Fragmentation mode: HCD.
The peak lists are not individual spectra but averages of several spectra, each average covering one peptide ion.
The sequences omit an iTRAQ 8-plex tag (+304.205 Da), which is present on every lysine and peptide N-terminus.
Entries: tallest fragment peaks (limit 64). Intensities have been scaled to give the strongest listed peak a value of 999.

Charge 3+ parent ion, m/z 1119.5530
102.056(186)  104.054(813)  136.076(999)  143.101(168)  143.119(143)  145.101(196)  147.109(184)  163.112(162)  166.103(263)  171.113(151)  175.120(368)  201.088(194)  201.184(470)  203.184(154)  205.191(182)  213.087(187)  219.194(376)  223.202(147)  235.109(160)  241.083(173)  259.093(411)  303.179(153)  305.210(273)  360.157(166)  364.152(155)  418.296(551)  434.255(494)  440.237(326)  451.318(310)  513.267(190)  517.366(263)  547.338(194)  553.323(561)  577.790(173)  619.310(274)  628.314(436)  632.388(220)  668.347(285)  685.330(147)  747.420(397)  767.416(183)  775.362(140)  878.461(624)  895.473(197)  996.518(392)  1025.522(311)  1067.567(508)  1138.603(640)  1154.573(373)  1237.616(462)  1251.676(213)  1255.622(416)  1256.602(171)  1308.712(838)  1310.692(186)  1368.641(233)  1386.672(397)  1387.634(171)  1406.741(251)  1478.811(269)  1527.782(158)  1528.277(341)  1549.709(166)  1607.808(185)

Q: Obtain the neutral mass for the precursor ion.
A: The value is 3355.637 Da, the product of (m/z − 1.00728) and 3.

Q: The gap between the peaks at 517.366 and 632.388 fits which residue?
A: The spacing comes out at 115.022. That corresponds to aspartate (D), residue mass 115.027.

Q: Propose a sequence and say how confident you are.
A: IVDDMFETMYAEEGIGLAATQVDIHQR
Conf.: 99%
Alternative assignments: none in contention

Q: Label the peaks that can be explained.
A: immonium E (102.06), immonium M (104.05), immonium Y (136.08), internal-GI-CO (143.12), internal-GI (171.11), y(1) (175.12), internal-AE (201.09), internal-YA (235.11), internal-EE-H2O (241.08), internal-EE (259.09), y(2) (303.18), tag ion (305.21), internal-YAE (364.15), b(1) (418.30), y(3) (440.24), b(2) (517.37), y(4) (553.32), b(3) (632.39), y(5) (668.35), b(4) (747.42), y(6) (767.42), b(5) (878.46), y(7) (895.47), y(8) (996.52), b(6) (1025.52), y(9) (1067.57), y(10) (1138.60), b(7) (1154.57), b(8)-H2O (1237.62), y(11) (1251.68), b(8) (1255.62), y(12) (1308.71), b(9)-H2O (1368.64), b(9) (1386.67), y(14) (1478.81), b(10) (1549.71)

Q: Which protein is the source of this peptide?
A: Peptide deformylase (def, P0A6K3), residues 31 to 57.